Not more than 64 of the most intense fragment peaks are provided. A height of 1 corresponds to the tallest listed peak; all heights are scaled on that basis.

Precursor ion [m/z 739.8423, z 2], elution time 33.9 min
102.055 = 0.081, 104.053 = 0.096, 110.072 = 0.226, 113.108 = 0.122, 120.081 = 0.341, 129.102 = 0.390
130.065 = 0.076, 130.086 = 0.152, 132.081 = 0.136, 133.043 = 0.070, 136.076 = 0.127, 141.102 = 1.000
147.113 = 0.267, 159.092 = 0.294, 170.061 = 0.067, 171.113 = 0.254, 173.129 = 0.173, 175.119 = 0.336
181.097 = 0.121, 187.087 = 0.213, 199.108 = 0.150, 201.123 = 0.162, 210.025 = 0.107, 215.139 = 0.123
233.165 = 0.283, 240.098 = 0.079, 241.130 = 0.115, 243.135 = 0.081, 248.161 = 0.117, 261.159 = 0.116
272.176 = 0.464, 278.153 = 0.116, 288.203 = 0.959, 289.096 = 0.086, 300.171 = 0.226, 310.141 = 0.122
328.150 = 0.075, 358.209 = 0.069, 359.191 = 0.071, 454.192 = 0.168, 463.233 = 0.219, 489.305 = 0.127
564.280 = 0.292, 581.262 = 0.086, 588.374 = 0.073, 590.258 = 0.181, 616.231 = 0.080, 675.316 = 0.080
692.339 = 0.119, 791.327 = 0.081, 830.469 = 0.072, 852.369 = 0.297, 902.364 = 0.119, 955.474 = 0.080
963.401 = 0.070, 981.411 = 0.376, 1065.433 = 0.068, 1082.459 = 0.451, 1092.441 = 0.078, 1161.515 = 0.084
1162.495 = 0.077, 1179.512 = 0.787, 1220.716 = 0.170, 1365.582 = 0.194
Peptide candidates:
1. IWPTEC[+57.0215]QTGQMK (prob. 0.99)
Elemental formula: C63H99N17O20S2
Calculated mass: 1477.6694 Da
Explained intensity: 45%
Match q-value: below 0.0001
Residues the ladder does not order: G9-Q10
Matched peaks: y10 (1179.512), a2 (272.176), y9 (1082.459), y1-H2O (129.102), y8 (981.411), y7 (852.369), imm(W) (159.092), y5 (564.280), y1 (147.113), b2 (300.171), y4 (463.233), y11 (1365.582), y10++ (590.258), y1-NH3 (130.086), int. PTE-H2O (310.141), y6 (692.339), y2 (278.153), imm(M) (104.053), imm(E) (102.055), y6-NH3 (675.316), y10-NH3 (1162.495), int. PTE (328.150), imm(C(cam)) (133.043), y8-H2O (963.401), y9-NH3 (1065.433)

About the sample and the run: Sampled organism(s): Ovis aries. Enzyme: trypsin. The instrument in this experiment was Q Exactive Plus.